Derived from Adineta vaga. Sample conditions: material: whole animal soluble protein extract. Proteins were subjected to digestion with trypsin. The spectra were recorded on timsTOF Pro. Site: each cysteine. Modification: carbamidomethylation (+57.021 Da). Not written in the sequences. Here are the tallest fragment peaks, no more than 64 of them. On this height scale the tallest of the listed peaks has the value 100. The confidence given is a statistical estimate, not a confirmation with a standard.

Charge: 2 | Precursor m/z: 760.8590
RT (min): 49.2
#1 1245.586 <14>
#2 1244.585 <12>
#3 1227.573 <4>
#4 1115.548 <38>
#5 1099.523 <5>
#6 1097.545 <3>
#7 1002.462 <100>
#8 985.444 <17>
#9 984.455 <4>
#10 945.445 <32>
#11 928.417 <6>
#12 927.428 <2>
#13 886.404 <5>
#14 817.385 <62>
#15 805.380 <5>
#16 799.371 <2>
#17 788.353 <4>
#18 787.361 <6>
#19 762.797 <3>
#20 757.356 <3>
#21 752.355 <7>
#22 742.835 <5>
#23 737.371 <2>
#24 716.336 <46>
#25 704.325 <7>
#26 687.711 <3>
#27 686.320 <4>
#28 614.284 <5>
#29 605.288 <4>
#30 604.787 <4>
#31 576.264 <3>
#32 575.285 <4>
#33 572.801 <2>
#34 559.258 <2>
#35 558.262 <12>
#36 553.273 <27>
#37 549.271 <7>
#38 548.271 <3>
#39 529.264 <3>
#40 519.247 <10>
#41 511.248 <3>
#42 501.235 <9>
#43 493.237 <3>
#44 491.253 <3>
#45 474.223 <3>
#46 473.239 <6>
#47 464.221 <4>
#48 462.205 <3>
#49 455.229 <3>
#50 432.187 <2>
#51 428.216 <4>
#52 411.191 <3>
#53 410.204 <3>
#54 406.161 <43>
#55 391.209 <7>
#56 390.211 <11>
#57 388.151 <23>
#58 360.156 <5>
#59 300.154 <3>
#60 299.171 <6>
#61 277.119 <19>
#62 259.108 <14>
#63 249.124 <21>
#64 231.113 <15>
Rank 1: EFELGQTYYNTR [99%]
PTMs: none
Calculated mass: 1519.6943 Da
Mass error: +6.0 ppm
Cleavages seen: 8 of 11
Precursor neutral mass: 1519.703 Da
Peak identities:
| m/z | ion |
|---|---|
| 390.21 | y3+ |
| 553.27 | y4+ |
| 716.34 | y5+ |
| 817.39 | y6+ |
| 945.45 | y7+ |
| 1002.46 | y8+ |
| 1115.55 | y9+ |
| 1244.59 | y10+ |
| 277.12 | b2+ |
| 406.16 | b3+ |
| 519.25 | b4+ |
| 576.26 | b5+ |
| 704.33 | b6+ |
| 805.38 | b7+ |
| 799.37 | y6-H2O+ |
| 927.43 | y7-H2O+ |
| 928.42 | y7-NH3+ |
| 464.22 | y7-H2O++ |
| 984.46 | y8-H2O+ |
| 985.44 | y8-NH3+ |
| 1097.55 | y9-H2O+ |
| 549.27 | y9-H2O++ |
| 1227.57 | y10-NH3+ |
| 614.28 | y10-NH3++ |
| 259.11 | b2-H2O+ |
| 388.15 | b3-H2O+ |
| 501.24 | b4-H2O+ |
| 558.26 | b5-H2O+ |
| 686.32 | b6-H2O+ |
| 787.36 | b7-H2O+ |
| 788.35 | b7-NH3+ |
| 249.12 | a2+ |
| 491.25 | a4+ |
| 548.27 | a5+ |
| 299.17 | int(LGQ) |
| 300.15 | int(ELG) |
| 428.22 | int(ELGQ) |
| 1245.59 | y10+ isotope |